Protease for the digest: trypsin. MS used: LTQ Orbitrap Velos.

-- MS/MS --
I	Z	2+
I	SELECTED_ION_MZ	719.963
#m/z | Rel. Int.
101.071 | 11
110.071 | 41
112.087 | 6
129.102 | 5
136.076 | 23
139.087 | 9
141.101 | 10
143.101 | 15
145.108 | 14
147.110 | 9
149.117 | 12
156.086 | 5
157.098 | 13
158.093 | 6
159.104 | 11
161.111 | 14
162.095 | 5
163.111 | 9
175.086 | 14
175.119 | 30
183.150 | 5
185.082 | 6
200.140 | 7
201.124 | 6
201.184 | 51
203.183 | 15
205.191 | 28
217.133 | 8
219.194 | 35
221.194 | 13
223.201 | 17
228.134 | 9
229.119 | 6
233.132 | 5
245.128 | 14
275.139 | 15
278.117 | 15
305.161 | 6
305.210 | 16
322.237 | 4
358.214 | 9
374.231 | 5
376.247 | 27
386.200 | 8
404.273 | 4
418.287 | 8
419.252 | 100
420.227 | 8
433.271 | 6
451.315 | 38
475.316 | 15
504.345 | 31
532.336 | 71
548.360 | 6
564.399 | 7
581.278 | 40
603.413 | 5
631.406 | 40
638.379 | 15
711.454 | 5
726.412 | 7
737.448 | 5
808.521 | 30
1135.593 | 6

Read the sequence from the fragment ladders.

With a charge of 2+, the precursor at m/z 719.963 amounts to 1437.911 Da as a neutral molecule.

For the y series, read from the C-terminus and start from water plus a proton (19.018):
y1 451.315: +432.297 = K(+304.21)
y2 564.399: +113.084 = L/I
y4 808.521: +244.122 = tentatively F + P, or L/I + M, order unknown
From the last y ion up to MH+: 630.40 = a gap, not read here

Reading from the N-terminal end, the b series starts at a proton (1.007):
b1 419.252: +418.245 = N with the terminal +304.21
b2 532.336: +113.084 = L/I
b3 631.406: +99.070 = V

Combined: [+304.2054]-NLV[244.122]LK[+304.2054]. These steps give only the mass of each gap. L stands for leucine or isoleucine, which have the same mass.

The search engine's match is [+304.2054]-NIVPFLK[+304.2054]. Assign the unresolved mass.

- PF: calculated 244.121, observed 244.122
Peptide mass: 1437.917 Da (calculated).

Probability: 0.90
Labelled peaks: [(305.210, "tag ion"), (419.252, "b1"), (451.315, "y1"), (504.345, "a2"), (532.336, "b2"), (564.399, "y2"), (603.413, "a3"), (631.406, "b3"), (711.454, "p-17(2+)"), (808.521, "y4")]